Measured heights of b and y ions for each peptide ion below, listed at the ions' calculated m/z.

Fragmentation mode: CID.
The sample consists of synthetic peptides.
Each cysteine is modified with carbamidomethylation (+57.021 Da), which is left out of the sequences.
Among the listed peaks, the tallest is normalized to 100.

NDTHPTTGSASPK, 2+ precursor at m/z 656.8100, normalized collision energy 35
-----
230.077 ... 5 [b2]
244.166 ... 5 [y2]
331.125 ... 7 [b3]
384.170 ... 2 [b7(2+)]
423.222 ... 6 [y9(2+)]
468.184 ... 24 [b4]
489.267 ... 1 [y5]
491.715 ... 20 [b10(2+)]
542.275 ... 31 [y11(2+)]
546.288 ... 3 [y6]
583.757 ... 3 [b12(2+)]
599.789 ... 4 [y12(2+)]
647.336 ... 72 [y7]
748.384 ... 4 [y8]
824.353 ... 1 [b8]
845.436 ... 100 [y9]
982.495 ... 11 [y10]
1069.454 ... 9 [b11]
1198.570 ... 1 [y12]
-----

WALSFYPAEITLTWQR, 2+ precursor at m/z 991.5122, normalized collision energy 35
-----
303.178 ... 1 [y2]
371.208 ... 3 [b3]
458.240 ... 1 [b4]
489.257 ... 7 [y3]
523.785 ... 3 [y8(2+)]
559.304 ... 7 [y9(2+)]
590.305 ... 11 [y4]
605.308 ... 4 [b5]
607.830 ... 2 [y10(2+)]
689.362 ... 4 [y11(2+)]
703.389 ... 7 [y5]
762.896 ... 2 [y12(2+)]
768.372 ... 16 [b6]
804.436 ... 16 [y6]
806.412 ... 3 [y13(2+)]
862.954 ... 7 [y14(2+)]
865.424 ... 3 [b7]
898.473 ... 7 [y15(2+)]
917.520 ... 10 [y7]
936.461 ... 3 [b8]
1046.563 ... 4 [y8]
1065.504 ... 2 [b9]
1117.600 ... 4 [y9]
1178.588 ... 4 [b10]
1214.653 ... 100 [y10]
1279.636 ... 3 [b11]
1377.716 ... 37 [y11]
1392.720 ... 3 [b12]
1493.767 ... 1 [b13]
1524.785 ... 9 [y12]
1611.817 ... 9 [y13]
1679.847 ... 2 [b14]
1807.905 ... 3 [b15]
-----

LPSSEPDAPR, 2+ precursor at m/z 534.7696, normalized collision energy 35
-----
211.144 ... 6 [b2]
272.172 ... 4 [y2]
278.148 ... 3 [y5(2+)]
298.176 ... 2 [b3]
343.209 ... 23 [y3]
385.208 ... 2 [b4]
429.701 ... 1 [y8(2+)]
478.228 ... 100 [y9(2+)]
514.251 ... 26 [b5]
555.289 ... 53 [y5]
684.331 ... 8 [y6]
726.330 ... 17 [b7]
771.363 ... 10 [y7]
797.368 ... 2 [b8]
858.395 ... 32 [y8]
955.448 ... 3 [y9]
-----

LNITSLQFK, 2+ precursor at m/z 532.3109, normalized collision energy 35
-----
228.134 ... 59 [b2]
294.181 ... 10 [y2]
341.218 ... 21 [b3]
418.747 ... 3 [y7(2+)]
422.240 ... 8 [y3]
442.266 ... 10 [b4]
475.769 ... 3 [y8(2+)]
622.356 ... 43 [y5]
642.382 ... 3 [b6]
723.404 ... 100 [y6]
770.441 ... 5 [b7]
836.488 ... 71 [y7]
917.509 ... 2 [b8]
950.531 ... 6 [y8]
-----

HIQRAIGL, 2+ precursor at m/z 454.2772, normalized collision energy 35
-----
189.123 ... 4 [y2]
251.150 ... 43 [b2]
268.159 ... 2 [b4(2+)]
302.207 ... 2 [y3]
303.677 ... 10 [b5(2+)]
360.219 ... 44 [b6(2+)]
379.209 ... 3 [b3]
385.748 ... 2 [y7(2+)]
388.730 ... 37 [b7(2+)]
529.346 ... 8 [y5]
535.310 ... 3 [b4]
606.347 ... 7 [b5]
657.404 ... 100 [y6]
719.431 ... 7 [b6]
770.488 ... 33 [y7]
776.453 ... 6 [b7]
-----

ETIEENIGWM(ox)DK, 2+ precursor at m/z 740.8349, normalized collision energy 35
-----
262.140 ... 3 [y2]
344.182 ... 1 [b3]
409.175 ... 20 [y3]
440.205 ... 2 [y7(2+)]
473.224 ... 3 [b4]
569.248 ... 4 [y9(2+)]
595.254 ... 19 [y4]
602.267 ... 3 [b5]
625.790 ... 11 [y10(2+)]
652.276 ... 100 [y5]
676.314 ... 5 [y11(2+)]
716.310 ... 5 [b6]
765.360 ... 19 [y6]
829.394 ... 14 [b7]
879.403 ... 30 [y7]
886.415 ... 4 [b8]
1008.445 ... 29 [y8]
1072.495 ... 5 [b9]
1137.488 ... 19 [y9]
1219.530 ... 3 [b10]
1250.572 ... 4 [y10]
1334.557 ... 3 [b11]
-----

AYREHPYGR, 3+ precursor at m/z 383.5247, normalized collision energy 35
-----
232.140 ... 8 [y2]
246.632 ... 100 [y4(2+)]
260.629 ... 1 [b4(2+)]
315.161 ... 38 [y5(2+)]
329.159 ... 32 [b5(2+)]
377.685 ... 4 [b6(2+)]
395.204 ... 23 [y3]
457.733 ... 2 [y7(2+)]
459.217 ... 1 [b7(2+)]
492.257 ... 31 [y4]
539.265 ... 2 [y8(2+)]
629.315 ... 2 [y5]
657.310 ... 45 [b5]
-----

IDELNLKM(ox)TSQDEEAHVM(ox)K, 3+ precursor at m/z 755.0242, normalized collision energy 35
-----
229.118 ... 24 [b2]
265.641 ... 5 [y4(2+)]
294.148 ... 26 [y2]
301.160 ... 2 [y5(2+)]
358.161 ... 33 [b3]
393.217 ... 26 [y3]
430.203 ... 10 [y7(2+)]
471.245 ... 38 [b4]
487.716 ... 71 [y8(2+)]
530.276 ... 45 [y4]
537.779 ... 21 [b9(2+)]
551.745 ... 21 [y9(2+)]
581.295 ... 10 [b10(2+)]
585.288 ... 24 [b5]
595.261 ... 24 [y10(2+)]
601.313 ... 45 [y5]
645.785 ... 21 [y11(2+)]
698.372 ... 55 [b6]
702.837 ... 43 [b12(2+)]
719.303 ... 52 [y12(2+)]
730.355 ... 38 [y6]
767.359 ... 38 [b13(2+)]
783.350 ... 50 [y13(2+)]
826.467 ... 12 [b7]
831.880 ... 7 [b14(2+)]
839.892 ... 45 [y14(2+)]
859.398 ... 48 [y7]
867.399 ... 12 [b15(2+)]
896.914 ... 100 [y15(2+)]
935.928 ... 98 [b16(2+)]
953.456 ... 45 [y16(2+)]
973.502 ... 14 [b8]
974.425 ... 67 [y8]
985.462 ... 50 [b17(2+)]
1017.977 ... 95 [y17(2+)]
1058.980 ... 60 [b18(2+)]
1074.550 ... 5 [b9]
1075.491 ... 55 [y18(2+)]
1102.483 ... 19 [y9]
1161.582 ... 14 [b10]
1189.515 ... 7 [y10]
1289.641 ... 5 [b11]
1404.667 ... 7 [b12]
-----